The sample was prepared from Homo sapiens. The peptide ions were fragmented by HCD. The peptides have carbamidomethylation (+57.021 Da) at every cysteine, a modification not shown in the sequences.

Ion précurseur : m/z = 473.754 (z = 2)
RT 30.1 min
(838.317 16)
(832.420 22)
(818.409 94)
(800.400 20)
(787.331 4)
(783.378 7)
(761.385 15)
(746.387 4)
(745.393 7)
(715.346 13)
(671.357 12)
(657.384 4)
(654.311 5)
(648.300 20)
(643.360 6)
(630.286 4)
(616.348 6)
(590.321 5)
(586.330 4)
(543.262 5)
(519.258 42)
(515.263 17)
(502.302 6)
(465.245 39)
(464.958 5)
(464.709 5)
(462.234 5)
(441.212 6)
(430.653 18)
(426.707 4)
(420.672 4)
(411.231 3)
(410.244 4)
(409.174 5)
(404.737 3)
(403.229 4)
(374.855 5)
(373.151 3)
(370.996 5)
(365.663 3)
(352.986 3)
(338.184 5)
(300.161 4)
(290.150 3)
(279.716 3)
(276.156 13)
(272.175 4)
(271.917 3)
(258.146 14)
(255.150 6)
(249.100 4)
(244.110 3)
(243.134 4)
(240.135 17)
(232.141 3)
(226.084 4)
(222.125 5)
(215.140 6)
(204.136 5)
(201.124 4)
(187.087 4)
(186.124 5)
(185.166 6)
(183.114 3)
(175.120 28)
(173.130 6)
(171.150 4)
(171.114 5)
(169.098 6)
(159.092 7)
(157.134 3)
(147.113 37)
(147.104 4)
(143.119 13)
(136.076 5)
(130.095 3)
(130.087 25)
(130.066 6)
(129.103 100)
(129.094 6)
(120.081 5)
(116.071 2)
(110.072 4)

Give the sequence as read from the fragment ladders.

The neutral mass of the precursor (m/z 473.754, 2+) is 945.493 Da.

y-ion series, C-terminus onward, starting at 19.018 (water plus a proton):
y1 147.113: +128.095 = K
y2 276.156: +129.043 = E
y3 462.234: +186.078 = W
y4 519.258: +57.024 = G
y5 648.300: +129.042 = E
y6 761.385: +113.085 = L/I
y7 818.409: +57.024 = G
Subtracting the last y ion from MH+: 128.09 = K

The b ions, taken from the N-terminus, build up from a proton (1.007):
b2 186.124: +185.117 = a gap that could be G + K
b 671.357: +485.233 = residues left unassigned
b 800.400: +129.043 = E
The whole peptide (MH+ - H2O) lies 128.09 above the last b ion, matching K

With a calculated mass of 945.492 Da, KGLEGWEK is the matched peptide. The mass differences alone cannot distinguish L from I.

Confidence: firm, 99%
Peak labels: 129.103 is y1-H2O, 130.087 is y1-NH3, 143.119 is int GL-CO, 147.113 is y1, 159.092 is immonium W, 169.098 is b2-NH3, 171.114 is int GL, 186.124 is b2, 215.140 is int LE-CO, 243.134 is int LE, 244.110 is int GW, 258.146 is y2-H2O, 276.156 is y2, 373.151 is int EGW, 410.244 is b4-H2O, 411.231 is b4-NH3, 462.234 is y3, 465.245 is parent-NH3²⁺, 519.258 is y4, 630.286 is y5-H2O, 643.360 is a6, 648.300 is y5, 671.357 is b6, 761.385 is y6, 783.378 is b7-NH3, 800.400 is b7, 818.409 is y7